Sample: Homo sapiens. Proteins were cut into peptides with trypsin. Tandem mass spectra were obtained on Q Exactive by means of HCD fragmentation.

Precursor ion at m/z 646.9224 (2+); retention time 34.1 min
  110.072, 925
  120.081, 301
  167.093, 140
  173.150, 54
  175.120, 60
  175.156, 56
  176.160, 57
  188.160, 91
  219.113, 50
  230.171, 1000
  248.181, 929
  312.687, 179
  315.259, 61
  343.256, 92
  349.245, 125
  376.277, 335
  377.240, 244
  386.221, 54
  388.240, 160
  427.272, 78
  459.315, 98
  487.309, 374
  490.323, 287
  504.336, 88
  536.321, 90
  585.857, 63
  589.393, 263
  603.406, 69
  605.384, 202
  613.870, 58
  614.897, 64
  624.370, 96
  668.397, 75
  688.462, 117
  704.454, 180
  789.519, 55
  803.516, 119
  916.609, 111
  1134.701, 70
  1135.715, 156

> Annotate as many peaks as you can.
mz,ion
376.277,y1 +K[+229.1629]
504.336,y2 +Q
605.384,y3 +T
704.454,y4 +V
803.516,y5 +V
916.609,y6 +L
377.240,b1 +[+229.1629]-F
490.323,b2 +L
589.393,b3 +V
688.462,b4 +V
487.309,y2-NH3
349.245,a1
120.081,immonium F
230.171,intact tag

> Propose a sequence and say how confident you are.
[+229.1629]-FLVVTQK[+229.1629] (high)

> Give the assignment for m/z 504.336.
m/z 504.336 is labelled y2, which refers to the last 2 residues (QK), charge 1+.

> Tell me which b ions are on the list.
b1, b2, b3 and b4.

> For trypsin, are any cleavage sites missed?
No.